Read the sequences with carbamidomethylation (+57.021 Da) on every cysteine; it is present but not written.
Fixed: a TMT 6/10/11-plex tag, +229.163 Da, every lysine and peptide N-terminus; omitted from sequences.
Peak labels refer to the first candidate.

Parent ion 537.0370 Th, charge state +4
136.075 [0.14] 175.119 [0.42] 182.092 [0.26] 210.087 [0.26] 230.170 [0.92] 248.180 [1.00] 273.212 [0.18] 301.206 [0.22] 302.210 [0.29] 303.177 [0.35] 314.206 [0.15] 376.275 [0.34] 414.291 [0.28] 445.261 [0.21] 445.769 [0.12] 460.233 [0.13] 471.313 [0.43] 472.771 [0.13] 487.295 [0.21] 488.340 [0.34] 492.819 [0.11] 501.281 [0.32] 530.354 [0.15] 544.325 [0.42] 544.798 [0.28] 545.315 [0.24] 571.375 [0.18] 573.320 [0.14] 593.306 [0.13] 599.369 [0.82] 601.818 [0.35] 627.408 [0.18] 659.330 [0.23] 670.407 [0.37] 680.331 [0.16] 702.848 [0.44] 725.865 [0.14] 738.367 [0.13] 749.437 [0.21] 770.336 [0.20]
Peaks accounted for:
| m/z | ion |
|---|---|
| 175.119 | y1+ |
| 302.210 | y3++ |
| 472.771 | y6++ |
| 501.281 | y7++ |
| 544.798 | y8++ |
| 601.818 | y9++ |
| 659.330 | y10++ |
| 702.848 | y11++ |
| 738.367 | y12++ |
| 301.206 | b1+ |
| 414.291 | b2+ |
| 471.313 | b3+ |
| 599.369 | b4+ |
| 670.407 | b5+ |
| 593.306 | y9-NH3++ |
| 273.212 | a1+ |
| 571.375 | a4+ |
| 544.325 | int(DAK) |
| 230.170 | tag ion |
Best match: ALGQAASDNSGPEDAKR
How sure: high
Modifications: only the fixed ones | Molecular formula: C83[13C]8H151N25[15N]2O32 | Mass error: -1.8 ppm | Explained intensity: 56% | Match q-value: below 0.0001 | Observed mass: 2144.119 Da | Order taken from the database: P12-D14, A15-K16

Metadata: Material from Homo sapiens was analysed. The sample was digested using trypsin. Tandem mass spectra were obtained on Orbitrap Fusion by means of HCD fragmentation.